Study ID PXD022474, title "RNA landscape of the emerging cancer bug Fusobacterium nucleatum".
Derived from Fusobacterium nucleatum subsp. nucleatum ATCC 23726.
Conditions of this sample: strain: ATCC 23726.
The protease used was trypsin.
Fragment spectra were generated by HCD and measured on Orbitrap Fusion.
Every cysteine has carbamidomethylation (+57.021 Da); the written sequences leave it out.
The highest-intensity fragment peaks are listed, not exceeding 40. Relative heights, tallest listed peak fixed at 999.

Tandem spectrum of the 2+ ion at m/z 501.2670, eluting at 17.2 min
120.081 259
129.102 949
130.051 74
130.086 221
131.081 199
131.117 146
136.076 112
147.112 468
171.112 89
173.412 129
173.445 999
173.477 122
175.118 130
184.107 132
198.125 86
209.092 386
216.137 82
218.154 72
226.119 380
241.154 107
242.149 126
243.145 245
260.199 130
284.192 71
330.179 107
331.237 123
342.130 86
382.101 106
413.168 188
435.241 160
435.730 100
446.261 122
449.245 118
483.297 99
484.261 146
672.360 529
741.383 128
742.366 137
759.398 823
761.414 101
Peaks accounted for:
  147.112 y1
  260.199 y2
  331.237 y3
  446.261 y4
  672.360 y6
  759.398 y7
  243.145 b2
  330.179 b3
  129.102 y1-H2O
  130.086 y1-NH3
  741.383 y7-H2O
  742.366 y7-NH3
  435.241 y8-H2O^2
  435.730 y8-NH3^2
  226.119 b2-NH3
  198.125 int. KS-H2O
  216.137 int. KS
  342.130 int. PED
  413.168 int. PEDA
Proposed peptides:
1) NKSPEDAIK | 0.99
Mods: none | Molecular formula: C42H72N12O16 | Calculated monoisotopic mass: 1000.5189 Da | Precursor mass error: +0.5 ppm | Bond coverage: 6 of 8 | From protein: Galactose/methyl galactoside import ATP-binding protein MglA (mglA, Q8REE1) | Position in protein: 323-331 | Organism: Fusobacterium nucleatum | Precursor neutral mass: 1000.519 Da | Order not shown by the fragments: N1-K2, P4-E5